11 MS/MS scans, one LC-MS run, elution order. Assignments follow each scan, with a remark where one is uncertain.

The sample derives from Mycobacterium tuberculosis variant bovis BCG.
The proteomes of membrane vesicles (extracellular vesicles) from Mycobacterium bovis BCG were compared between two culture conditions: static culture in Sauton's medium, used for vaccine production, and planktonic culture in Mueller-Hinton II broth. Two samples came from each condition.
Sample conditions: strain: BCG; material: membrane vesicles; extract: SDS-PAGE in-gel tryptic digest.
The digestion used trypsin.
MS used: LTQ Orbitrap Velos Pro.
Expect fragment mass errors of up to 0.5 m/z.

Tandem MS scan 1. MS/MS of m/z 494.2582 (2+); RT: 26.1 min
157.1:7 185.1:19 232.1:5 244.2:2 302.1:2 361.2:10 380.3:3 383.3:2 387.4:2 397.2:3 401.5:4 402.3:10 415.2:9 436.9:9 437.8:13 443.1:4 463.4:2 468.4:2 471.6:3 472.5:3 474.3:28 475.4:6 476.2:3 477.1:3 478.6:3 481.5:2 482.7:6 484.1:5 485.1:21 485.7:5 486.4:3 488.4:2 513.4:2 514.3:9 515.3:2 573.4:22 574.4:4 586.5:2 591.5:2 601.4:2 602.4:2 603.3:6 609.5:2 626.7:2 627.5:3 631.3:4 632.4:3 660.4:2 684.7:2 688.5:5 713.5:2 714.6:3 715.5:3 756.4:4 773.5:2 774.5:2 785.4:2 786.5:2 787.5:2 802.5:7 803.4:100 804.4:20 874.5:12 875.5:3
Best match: LAN(deam)DVLEGR
How sure: 0.99
Other candidates: none
Modifications: deamidation on N3; Formula: C41H70N12O16; Share of listed intensity explained: 71%; Cleavages seen: 7 of 8; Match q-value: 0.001; Taxon: Mycobacterium tuberculosis
Annotation:
mz,ion
232.1,y_2 +GR
361.2,y_3 +E
474.3,y_4 +L
573.4,y_5 +V
688.5,y_6 +D
803.4,y_7 +N(deam)
402.3,y_7++
874.5,y_8 +A
437.8,y_8++
185.1,b_2 +LA
415.2,b_4 +N(deam)D
514.3,b_5 +V
627.5,b_6 +L
756.4,b_7 +E
397.2,b_4-H2O
485.1,parent-H2O++
475.4,y_4 M+1
515.3,b_5 M+1
574.4,y_5 M+1
804.4,y_7 M+1
875.5,y_8 M+1

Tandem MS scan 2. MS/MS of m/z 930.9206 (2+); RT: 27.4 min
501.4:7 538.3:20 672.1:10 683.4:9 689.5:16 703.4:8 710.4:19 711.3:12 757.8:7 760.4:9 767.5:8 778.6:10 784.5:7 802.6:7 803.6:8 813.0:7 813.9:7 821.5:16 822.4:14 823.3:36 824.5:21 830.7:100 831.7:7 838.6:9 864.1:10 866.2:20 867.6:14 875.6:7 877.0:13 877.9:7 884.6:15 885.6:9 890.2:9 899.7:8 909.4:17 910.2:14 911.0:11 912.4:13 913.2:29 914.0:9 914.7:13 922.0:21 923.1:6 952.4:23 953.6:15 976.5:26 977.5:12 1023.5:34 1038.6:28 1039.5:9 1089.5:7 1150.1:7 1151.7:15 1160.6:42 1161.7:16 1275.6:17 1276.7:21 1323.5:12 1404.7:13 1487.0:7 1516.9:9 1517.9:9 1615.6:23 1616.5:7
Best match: SLQQEDHAELGDYEAR
How sure: 0.99
Other candidates: none
Modifications: none; Formula: C77H117N23O31; Share of listed intensity explained: 49%; Cleavages seen: 10 of 15; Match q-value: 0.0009
Annotation:
mz,ion
538.3,y_4
710.4,y_6 +GD
823.3,y_7 +L
952.4,y_8 +E
1023.5,y_9 +A
1160.6,y_10 +H
1275.6,y_11 +D
1404.7,y_12 +E
830.7,y_14++ +QQ
838.6,b_7
909.4,b_8 +A
1038.6,b_9 +E
1151.7,b_10 +L
1323.5,b_12 +GD
1615.6,b_14 +YE
757.8,y_13-H2O++
683.4,b_6-H2O
922.0,parent-H2O++
1039.5,b_9 M+1
1161.7,y_10 M+1
1616.5,b_14 M+1

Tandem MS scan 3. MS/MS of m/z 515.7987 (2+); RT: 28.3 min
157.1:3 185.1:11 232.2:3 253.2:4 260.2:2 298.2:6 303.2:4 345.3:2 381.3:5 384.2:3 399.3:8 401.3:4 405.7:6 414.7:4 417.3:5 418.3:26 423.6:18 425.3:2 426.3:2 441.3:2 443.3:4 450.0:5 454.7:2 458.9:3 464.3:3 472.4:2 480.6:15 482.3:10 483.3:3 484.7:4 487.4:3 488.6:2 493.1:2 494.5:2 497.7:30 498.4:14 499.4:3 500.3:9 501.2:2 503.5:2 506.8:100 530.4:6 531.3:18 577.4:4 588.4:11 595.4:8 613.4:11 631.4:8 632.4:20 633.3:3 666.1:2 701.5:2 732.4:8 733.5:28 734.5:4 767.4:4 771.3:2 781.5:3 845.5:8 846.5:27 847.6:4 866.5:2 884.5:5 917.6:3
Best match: IALTTLN(deam)AGR
How sure: 0.98
Other candidates: none
Modifications: deamidation on N7; Formula: C44H79N13O15; Share of listed intensity explained: 59%; Cleavages seen: 8 of 9; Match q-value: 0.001; Taxon: Mycobacterium tuberculosis
Annotation:
mz,ion
232.2,y_2 +GR
303.2,y_3 +A
418.3,y_4 +N(deam)
531.3,y_5 +L
632.4,y_6 +T
733.5,y_7 +T
846.5,y_8 +L
917.6,y_9 +A
185.1,b_2 +IA
298.2,b_3 +L
399.3,b_4 +T
500.3,b_5 +T
613.4,b_6 +L
381.3,b_4-H2O
482.3,b_5-H2O
595.4,b_6-H2O
781.5,b_8-H2O
506.8,parent-H2O++
483.3,b_5-H2O M+1
501.2,b_5 M+1
633.3,y_6 M+1
734.5,y_7 M+1
847.6,y_8 M+1

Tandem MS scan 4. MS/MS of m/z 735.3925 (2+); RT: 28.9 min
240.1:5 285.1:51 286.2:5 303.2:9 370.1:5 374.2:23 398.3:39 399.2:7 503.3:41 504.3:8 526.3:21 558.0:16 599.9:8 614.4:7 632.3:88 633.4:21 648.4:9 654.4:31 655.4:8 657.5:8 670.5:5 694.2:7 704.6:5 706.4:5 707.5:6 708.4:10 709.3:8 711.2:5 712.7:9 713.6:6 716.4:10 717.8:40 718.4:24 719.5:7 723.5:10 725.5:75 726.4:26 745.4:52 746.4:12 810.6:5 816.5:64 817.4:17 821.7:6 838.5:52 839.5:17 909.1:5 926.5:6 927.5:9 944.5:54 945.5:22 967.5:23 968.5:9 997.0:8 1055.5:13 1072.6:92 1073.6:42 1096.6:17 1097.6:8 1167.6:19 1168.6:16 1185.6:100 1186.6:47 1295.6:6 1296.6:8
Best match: (cam)-VQIQQAIEEAQR
How sure: 0.85
Other candidates: none
Modifications: carbamidomethylation on the N-terminus; Formula: C61H104N20O22; Share of listed intensity explained: 81%; Cleavages seen: 10 of 11; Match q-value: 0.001; Taxon: Mycobacterium tuberculosis
Annotation:
mz,ion
303.2,y_2 +QR
374.2,y_3 +A
503.3,y_4 +E
632.3,y_5 +E
745.4,y_6 +I
816.5,y_7 +A
944.5,y_8 +Q
1072.6,y_9 +Q
1185.6,y_10 +I
657.5,y_11++ +Q
285.1,b_2 +(cam)-VQ
398.3,b_3 +I
526.3,b_4 +Q
654.4,b_5 +Q
725.5,b_6 +A
838.5,b_7 +I
967.5,b_8 +E
1096.6,b_9 +E
1167.6,b_10 +A
614.4,y_5-H2O
926.5,y_8-H2O
927.5,y_8-NH3
1055.5,y_9-NH3
707.5,b_6-H2O
708.4,b_6-NH3
370.1,a_3
810.6,a_7
399.2,b_3 M+1
504.3,y_4 M+1
633.4,y_5 M+1
655.4,b_5 M+1
746.4,y_6 M+1
817.4,y_7 M+1
839.5,b_7 M+1
945.5,y_8 M+1
968.5,b_8 M+1
1073.6,y_9 M+1
1097.6,b_9 M+1
1186.6,y_10 M+1

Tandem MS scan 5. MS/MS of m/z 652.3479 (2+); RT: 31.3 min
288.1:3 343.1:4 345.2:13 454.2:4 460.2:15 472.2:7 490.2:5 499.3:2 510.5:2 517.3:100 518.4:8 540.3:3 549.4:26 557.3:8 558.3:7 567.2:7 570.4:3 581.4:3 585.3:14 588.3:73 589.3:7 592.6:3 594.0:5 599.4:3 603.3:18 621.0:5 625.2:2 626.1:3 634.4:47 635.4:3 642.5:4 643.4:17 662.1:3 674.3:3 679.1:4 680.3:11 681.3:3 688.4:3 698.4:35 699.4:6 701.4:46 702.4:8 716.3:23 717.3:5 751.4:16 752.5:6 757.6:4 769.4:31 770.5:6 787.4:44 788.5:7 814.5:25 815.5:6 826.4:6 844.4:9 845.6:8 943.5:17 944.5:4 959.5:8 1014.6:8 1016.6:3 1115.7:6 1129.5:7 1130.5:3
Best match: TSTAELLAGN(deam)GLR
How sure: 0.99
Other candidates: none
Modifications: deamidation on N10; Formula: C54H94N16O21; Share of listed intensity explained: 79%; Cleavages seen: 11 of 12; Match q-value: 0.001; Taxon: Mycobacterium tuberculosis
Annotation:
mz,ion
288.1,y_2 +LR
345.2,y_3 +G
460.2,y_4 +N(deam)
517.3,y_5 +G
588.3,y_6 +A
701.4,y_7 +L
814.5,y_8 +L
943.5,y_9 +E
1014.6,y_10 +A
1115.7,y_11 +T
490.2,b_5
603.3,b_6 +L
716.3,b_7 +L
787.4,b_8 +A
844.4,b_9 +G
959.5,b_10 +N(deam)
1016.6,b_11 +G
1129.5,b_12 +L
549.4,y_11-H2O++
343.1,b_4-H2O
472.2,b_5-H2O
585.3,b_6-H2O
698.4,b_7-H2O
769.4,b_8-H2O
826.4,b_9-H2O
688.4,a_7
643.4,parent-H2O++
518.4,y_5 M+1
589.3,y_6 M+1
699.4,b_7-H2O M+1
702.4,y_7 M+1
717.3,b_7 M+1
770.5,b_8-H2O M+1
788.5,b_8 M+1
815.5,y_8 M+1
944.5,y_9 M+1
1130.5,b_12 M+1

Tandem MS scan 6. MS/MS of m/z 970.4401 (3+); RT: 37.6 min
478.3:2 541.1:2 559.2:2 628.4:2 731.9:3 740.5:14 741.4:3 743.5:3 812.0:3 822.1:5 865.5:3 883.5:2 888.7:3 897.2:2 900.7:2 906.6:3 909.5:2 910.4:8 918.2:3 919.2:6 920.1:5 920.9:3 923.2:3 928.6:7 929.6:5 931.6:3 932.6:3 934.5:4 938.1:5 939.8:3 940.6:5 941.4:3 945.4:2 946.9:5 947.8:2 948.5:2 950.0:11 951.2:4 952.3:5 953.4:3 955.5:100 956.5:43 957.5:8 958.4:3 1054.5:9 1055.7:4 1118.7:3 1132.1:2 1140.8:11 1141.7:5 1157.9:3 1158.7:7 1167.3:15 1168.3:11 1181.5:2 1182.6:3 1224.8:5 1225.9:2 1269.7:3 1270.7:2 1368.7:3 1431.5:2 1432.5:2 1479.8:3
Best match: GSSTEDPGPDLASYPLSQVPDDAAVLVR, carrying an iron(III) ion in place of three protons (+52.911 Da) at an undetermined site
How sure: 0.90
Other candidates: none
Taxon: Mycobacterium tuberculosis
Annotation:
mz,ion
628.4,y_6
743.5,y_7 +D
955.5,y_9 +PD
1054.5,y_10 +V
1182.6,y_11 +Q
1269.7,y_12 +S
1479.8,y_14 +PL
740.5,y_14++
822.1,y_15++ +Y
865.5,y_16++ +S
1118.7,y_21++
1167.3,y_22++ +P
1224.8,y_23++ +D
559.2,b_6-H2O
956.5,y_9 M+1
1055.7,y_10 M+1
1270.7,y_12 M+1

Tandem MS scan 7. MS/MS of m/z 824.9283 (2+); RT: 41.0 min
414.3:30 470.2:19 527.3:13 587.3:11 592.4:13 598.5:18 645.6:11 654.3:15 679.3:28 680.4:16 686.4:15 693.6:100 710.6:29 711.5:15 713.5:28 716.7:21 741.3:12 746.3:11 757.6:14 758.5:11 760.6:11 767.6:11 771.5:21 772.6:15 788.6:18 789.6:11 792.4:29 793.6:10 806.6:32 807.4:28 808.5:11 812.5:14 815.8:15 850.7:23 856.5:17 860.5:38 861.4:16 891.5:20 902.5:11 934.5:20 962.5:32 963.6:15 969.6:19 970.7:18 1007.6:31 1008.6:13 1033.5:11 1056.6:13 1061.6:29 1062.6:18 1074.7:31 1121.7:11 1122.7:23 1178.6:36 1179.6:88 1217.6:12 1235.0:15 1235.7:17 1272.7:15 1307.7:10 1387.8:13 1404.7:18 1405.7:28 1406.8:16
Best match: IDLQGN(deam)FFDAIGLPK
How sure: 0.70
Other candidates: IDLQ(deam)GNFFDAIGLPK - 0.20
The peaks do not settle the modification site.
Annotation for the leading candidate:
mz,ion
414.3,y_4
598.5,y_6 +AI
713.5,y_7 +D
860.5,y_8 +F
1007.6,y_9 +F
1122.7,y_10 +N(deam)
1179.6,y_11 +G
1307.7,y_12 +Q
470.2,b_4
527.3,b_5 +G
1235.7,b_11
1405.7,b_13 +GL
771.5,b_7-H2O
1033.5,b_9-H2O
1217.6,b_11-H2O
1387.8,b_13-H2O
861.4,y_8 M+1
1008.6,y_9 M+1
1406.8,b_13 M+1

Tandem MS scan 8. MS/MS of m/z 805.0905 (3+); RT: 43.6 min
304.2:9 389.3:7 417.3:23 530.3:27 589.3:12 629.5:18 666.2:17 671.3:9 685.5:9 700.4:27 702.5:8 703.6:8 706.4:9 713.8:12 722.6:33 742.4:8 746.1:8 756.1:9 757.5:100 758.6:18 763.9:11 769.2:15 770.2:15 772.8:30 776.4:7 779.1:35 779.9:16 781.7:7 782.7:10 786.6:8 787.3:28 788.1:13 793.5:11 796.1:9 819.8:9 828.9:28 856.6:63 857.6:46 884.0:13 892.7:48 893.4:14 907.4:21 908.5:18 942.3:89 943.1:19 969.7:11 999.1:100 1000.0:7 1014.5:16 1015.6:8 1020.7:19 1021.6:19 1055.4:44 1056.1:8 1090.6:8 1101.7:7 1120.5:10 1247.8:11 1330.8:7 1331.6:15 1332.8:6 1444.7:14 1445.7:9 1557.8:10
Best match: LDAGQGETELSN(deam)DLLVGAVLLER
How sure: 0.85
Other candidates: none
Modifications: deamidation on N12; Formula: C103H173N27O39; Share of listed intensity explained: 63%; Cleavages seen: 13 of 22; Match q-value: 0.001; Taxon: Mycobacterium tuberculosis
Annotation:
mz,ion
304.2,y_2 +ER
417.3,y_3 +L
530.3,y_4 +L
629.5,y_5 +V
700.4,y_6 +A
757.5,y_7 +G
856.6,y_8 +V
969.7,y_9 +L
671.3,b_7
1014.5,b_10 +TEL
1101.7,b_11 +S
1331.6,b_13 +N(deam)D
666.2,b_13++
1444.7,b_14 +L
722.6,b_14++
1557.8,b_15 +L
779.1,b_15++
828.9,b_16++ +V
892.7,b_18++ +GA
942.3,b_19++ +V
999.1,b_20++ +L
1055.4,b_21++ +L
1120.5,b_22++ +E
884.0,b_18-H2O++
758.6,y_7 M+1
1015.6,b_10 M+1
1332.8,b_13 M+1
1445.7,b_14 M+1

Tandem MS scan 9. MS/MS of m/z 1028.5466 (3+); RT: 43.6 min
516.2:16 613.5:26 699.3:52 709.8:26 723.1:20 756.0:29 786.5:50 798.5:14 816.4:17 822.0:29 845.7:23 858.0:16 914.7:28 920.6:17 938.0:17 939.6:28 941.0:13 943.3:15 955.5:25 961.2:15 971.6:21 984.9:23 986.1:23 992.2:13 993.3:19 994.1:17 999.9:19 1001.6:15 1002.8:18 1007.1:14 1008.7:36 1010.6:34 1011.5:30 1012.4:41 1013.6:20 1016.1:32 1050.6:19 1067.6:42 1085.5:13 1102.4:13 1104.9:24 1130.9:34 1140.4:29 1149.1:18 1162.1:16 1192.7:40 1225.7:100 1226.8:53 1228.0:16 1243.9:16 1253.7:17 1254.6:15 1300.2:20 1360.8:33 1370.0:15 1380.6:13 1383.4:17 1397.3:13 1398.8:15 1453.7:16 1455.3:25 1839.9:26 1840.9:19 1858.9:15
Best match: ALANQVDELIWAEGFSLPLTQSPGTVAVR isolated at M+1
How sure: 0.90
Other candidates: none
Modifications: none; Formula: C139H220N36O43; Share of listed intensity explained: 43%; Cleavages seen: 11 of 28; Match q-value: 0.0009; Taxon: Mycobacterium tuberculosis
Annotation:
mz,ion
699.3,y_7
786.5,y_8 +S
1225.7,y_12
613.5,y_12++
1008.7,y_19++
1243.9,y_23++
1067.6,b_10
1253.7,b_11 +W
1453.7,b_13 +AE
756.0,b_14++ +G
1085.5,b_20++
1149.1,b_21++ +Q
1192.7,b_22++ +S
1370.0,b_26++
1455.3,b_28++ +AV
1050.6,b_10-NH3
920.6,b_17-H2O++
1140.4,b_21-H2O++
1360.8,b_26-H2O++
1226.8,y_12 M+1
1254.6,b_11 M+1

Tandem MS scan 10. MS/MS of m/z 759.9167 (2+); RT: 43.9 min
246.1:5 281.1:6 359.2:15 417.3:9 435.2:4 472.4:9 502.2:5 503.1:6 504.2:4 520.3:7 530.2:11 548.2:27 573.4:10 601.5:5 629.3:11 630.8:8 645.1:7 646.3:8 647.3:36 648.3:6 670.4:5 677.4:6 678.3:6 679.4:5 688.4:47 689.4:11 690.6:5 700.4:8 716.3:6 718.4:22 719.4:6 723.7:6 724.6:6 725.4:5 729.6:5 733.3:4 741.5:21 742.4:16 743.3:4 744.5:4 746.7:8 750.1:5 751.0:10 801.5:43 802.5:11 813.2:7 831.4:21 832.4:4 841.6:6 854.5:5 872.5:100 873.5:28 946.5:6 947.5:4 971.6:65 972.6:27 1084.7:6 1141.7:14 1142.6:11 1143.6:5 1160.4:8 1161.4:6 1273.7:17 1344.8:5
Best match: N(deam)DFGLVAIDTLLAR
How sure: 0.98
Other candidates: none
Modifications: deamidation on N1; Formula: C68H111N17O22; Share of listed intensity explained: 76%; Cleavages seen: 11 of 13; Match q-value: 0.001; Taxon: Mycobacterium tuberculosis
Annotation:
mz,ion
246.1,y_2 +AR
359.2,y_3 +L
472.4,y_4 +L
573.4,y_5 +T
688.4,y_6 +D
801.5,y_7 +I
872.5,y_8 +A
971.6,y_9 +V
1084.7,y_10 +L
1141.7,y_11 +G
435.2,b_4
548.2,b_5 +L
647.3,b_6 +V
718.4,b_7 +A
831.4,b_8 +I
946.5,b_9 +D
1273.7,b_12 +TLL
1344.8,b_13 +A
670.4,y_6-H2O
854.5,y_8-H2O
417.3,b_4-H2O
530.2,b_5-H2O
629.3,b_6-H2O
700.4,b_7-H2O
520.3,a_5
751.0,parent-H2O++
648.3,b_6 M+1
689.4,y_6 M+1
719.4,b_7 M+1
802.5,y_7 M+1
832.4,b_8 M+1
873.5,y_8 M+1
947.5,b_9 M+1
972.6,y_9 M+1
1142.6,y_11 M+1

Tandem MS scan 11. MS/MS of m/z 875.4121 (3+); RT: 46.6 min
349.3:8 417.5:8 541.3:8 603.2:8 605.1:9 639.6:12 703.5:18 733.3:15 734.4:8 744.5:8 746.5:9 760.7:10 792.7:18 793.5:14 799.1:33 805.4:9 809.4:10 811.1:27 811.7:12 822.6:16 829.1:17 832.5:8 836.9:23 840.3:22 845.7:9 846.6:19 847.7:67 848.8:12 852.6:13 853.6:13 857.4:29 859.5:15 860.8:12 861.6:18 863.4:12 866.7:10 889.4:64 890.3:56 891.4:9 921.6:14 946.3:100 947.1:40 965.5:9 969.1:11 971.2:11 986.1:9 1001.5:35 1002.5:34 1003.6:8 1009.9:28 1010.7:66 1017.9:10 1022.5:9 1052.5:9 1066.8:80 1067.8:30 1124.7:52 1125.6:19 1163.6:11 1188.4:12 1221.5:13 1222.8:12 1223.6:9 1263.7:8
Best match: GGDFDLQLGTDVAIGYASHDTDTVR isolated at M+1
How sure: 0.50
Other candidates: GGDFDLQ(deam)LGTDVAIGYASHDTDTVR - 0.20
A deamidated peptide is hard to tell from a heavier isotope of the unmodified one.
Annotation for the leading candidate:
mz,ion
1001.5,y_9
1221.5,y_11 +GY
703.5,y_13++ +AI
860.8,y_16++ +TDV
889.4,y_17++ +G
946.3,y_18++ +L
1009.9,y_19++ +Q
1066.8,y_20++ +L
799.1,y_22+++ +FD
605.1,b_6
733.3,b_7 +Q
846.6,b_8 +L
847.7,b_17++
349.3,a_4
734.4,b_7 M+1